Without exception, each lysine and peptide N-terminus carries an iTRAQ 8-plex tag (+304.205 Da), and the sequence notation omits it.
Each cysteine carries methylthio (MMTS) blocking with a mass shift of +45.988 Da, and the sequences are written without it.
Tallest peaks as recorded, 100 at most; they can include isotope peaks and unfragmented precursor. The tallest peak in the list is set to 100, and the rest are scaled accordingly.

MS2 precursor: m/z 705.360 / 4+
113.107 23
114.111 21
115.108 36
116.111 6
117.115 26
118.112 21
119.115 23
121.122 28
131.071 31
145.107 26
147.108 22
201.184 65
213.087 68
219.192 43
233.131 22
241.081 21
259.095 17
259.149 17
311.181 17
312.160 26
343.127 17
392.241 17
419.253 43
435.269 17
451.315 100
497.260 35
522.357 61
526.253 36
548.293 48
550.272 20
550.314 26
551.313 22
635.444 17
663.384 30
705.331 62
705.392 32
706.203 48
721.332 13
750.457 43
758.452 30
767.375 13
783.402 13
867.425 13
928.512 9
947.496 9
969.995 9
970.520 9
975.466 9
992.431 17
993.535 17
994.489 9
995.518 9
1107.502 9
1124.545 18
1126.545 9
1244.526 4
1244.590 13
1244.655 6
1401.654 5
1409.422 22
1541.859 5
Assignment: NMIENSMFEEEPDVVDLAK (0.90)
Monoisotopic mass: 2817.4026 Da | Share of listed intensity explained: 37% | Cleavages seen: 7 of 18 | Protein match: Leucyl-cystinyl aminopeptidase (LNPEP, Q9UIQ6) | Organism: Homo sapiens | Order taken from the database: M2-I3, E4-M7, F8-V15
Fragment assignments:
y1 451.315
y2 522.357
y3 635.444
y4 750.457
b1 419.253
b3 663.384
b7 1124.545
y17-NH3^2+ 1126.545
b7-NH3 1107.502
internal-PDVVD 526.253
reporter 113.107
reporter 114.111
reporter 115.108
reporter 116.111
reporter 117.115
reporter 118.112
reporter 119.115
reporter 121.122

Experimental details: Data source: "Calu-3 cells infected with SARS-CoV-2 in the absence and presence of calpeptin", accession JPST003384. The biological source of the sample is Homo sapiens. The sample: strain: Calu-3; material: cells. Proteins were cut into peptides with trypsin. What were the spectra measured on? TripleTOF 5600.